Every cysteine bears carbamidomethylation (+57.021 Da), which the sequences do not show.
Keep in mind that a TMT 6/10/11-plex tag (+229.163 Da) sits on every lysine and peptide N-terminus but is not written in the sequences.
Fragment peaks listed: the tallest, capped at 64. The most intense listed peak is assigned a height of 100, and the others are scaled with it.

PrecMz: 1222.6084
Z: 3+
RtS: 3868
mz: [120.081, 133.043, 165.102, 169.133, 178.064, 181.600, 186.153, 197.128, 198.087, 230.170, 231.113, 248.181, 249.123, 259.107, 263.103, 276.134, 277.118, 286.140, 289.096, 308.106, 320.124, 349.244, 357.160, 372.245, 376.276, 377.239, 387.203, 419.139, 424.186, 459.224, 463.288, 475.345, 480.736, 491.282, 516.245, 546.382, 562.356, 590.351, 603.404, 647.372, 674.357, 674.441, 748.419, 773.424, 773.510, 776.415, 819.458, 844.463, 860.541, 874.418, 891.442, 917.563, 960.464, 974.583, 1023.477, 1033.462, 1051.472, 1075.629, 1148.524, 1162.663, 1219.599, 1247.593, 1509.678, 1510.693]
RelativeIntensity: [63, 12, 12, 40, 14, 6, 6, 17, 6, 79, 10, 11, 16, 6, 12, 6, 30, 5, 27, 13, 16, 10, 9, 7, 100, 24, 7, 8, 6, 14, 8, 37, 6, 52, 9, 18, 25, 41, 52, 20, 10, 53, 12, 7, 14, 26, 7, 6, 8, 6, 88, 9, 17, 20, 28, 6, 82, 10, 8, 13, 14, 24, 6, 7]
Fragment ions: y1 376.276, y2 475.345, y3 546.382, y4 603.404, y5 674.441, y6 773.510, y7 860.541, y8 917.563, y9 974.583, y10 1075.629, y11 1162.663, b1 377.239, b2 491.282, b3 590.351, b4 647.372, b5 776.415, b6 891.442, b7 1051.472, b8 1148.524, b9 1247.593, b11 1509.678, y14-H2O++ 773.424, b6-NH3 874.418, b7-H2O 1033.462, a1 349.244, a2 463.288, a3 562.356, a5 748.419, a7 1023.477, a9 1219.599, int(PV-CO) 169.133, int(PV) 197.128, int(FE-CO) 249.123, int(FE-H2O) 259.107, int(FD) 263.103, int(FE) 277.118, int(VGE) 286.140, int(CQ) 289.096, int(FC) 308.106, int(FDG) 320.124, int(CPV) 357.160, int(FEF) 424.186, int(PVFD) 459.224, int(PVFDG) 516.245, imm(F) 120.081, imm(C(cam)) 133.043, whole tag 230.170, b11 isotope 1510.693
Leading candidate: FNVGEDCPVFDGLFEFCQLSTGGSVAGAVK - 99%
Theoretical neutral mass: 3664.7948 Da
Precursor error: +2.4 ppm
Cleavages seen: 21 of 29
Source protein: histone deacetylase (Hdac2, B1WBY8)
Location: 153-182

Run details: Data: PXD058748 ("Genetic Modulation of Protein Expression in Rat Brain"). The sample is from Rattus norvegicus. Experimental condition: material: whole brain. Peptides were produced with trypsin as the protease. How were the spectra acquired? On Orbitrap Fusion, using HCD.